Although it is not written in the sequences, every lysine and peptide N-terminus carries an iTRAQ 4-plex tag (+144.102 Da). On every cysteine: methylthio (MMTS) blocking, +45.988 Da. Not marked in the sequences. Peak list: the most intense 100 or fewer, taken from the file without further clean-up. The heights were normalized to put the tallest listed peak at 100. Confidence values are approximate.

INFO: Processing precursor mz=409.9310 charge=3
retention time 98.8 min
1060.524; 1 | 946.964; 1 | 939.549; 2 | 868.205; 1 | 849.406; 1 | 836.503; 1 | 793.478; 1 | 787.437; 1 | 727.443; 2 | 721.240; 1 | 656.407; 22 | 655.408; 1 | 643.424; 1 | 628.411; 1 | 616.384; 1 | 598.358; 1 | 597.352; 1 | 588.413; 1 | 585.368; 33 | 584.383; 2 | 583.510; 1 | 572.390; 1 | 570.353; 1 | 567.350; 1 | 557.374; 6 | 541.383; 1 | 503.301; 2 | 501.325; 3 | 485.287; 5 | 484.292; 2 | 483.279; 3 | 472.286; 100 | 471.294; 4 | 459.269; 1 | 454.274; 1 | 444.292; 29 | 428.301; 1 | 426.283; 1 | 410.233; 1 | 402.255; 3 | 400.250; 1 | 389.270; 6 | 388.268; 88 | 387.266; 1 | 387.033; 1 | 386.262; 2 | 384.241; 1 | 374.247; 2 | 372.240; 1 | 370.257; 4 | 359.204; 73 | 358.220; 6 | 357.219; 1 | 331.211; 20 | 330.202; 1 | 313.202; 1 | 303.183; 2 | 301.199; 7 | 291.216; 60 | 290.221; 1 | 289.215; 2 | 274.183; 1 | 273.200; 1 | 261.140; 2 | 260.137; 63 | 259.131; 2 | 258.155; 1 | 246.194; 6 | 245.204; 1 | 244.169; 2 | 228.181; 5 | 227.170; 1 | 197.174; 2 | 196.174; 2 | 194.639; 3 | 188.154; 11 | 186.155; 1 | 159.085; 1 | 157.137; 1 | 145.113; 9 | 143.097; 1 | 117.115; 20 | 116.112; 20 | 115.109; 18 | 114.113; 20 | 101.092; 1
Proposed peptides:
1. DVLIAALPK (firm, 99%)
Calculated monoisotopic mass: 1226.7842 Da | Precursor mass error: -10.6 ppm | Bond coverage: 8 of 8 | Protein match: Probable periplasmic serine endoprotease DegP-like (DN052_10560, A0A2W1KEG6) | Taxon: Acidithiobacillus ferrooxidans | Precursor neutral mass: 1226.771 Da | Order taken from the database: none
Ions assigned:
ion	m/z
b3+	472.286
y2+	388.268
b2+	359.204
b1+	260.137
y1+	291.216
b4+	585.368
a3+	444.292
b5+	656.407
a2+	331.211
tag reporter	117.115
tag reporter	114.113
tag reporter	116.112
tag reporter	115.109
a4+	557.374
y2+ 13C	389.270
y2-H2O+	370.257
y2++	194.639
b6+	727.443
b1+ 13C	261.140
y1-NH3+	274.183
b3-H2O+	454.274
y4+	572.390
a5+	628.411
y5+	643.424

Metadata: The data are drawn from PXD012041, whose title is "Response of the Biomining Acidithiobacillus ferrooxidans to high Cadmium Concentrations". The sample analysed here came from Acidithiobacillus ferrooxidans ATCC 53993. Conditions of this sample: strain: ATCC 53993; material: cells; itraq mix: control (114), adapted to 100 mM CdSO4 (115), 60 min shock in 75 mM CdSO4 (116). Digest: trypsin. The instrument was TripleTOF 5600.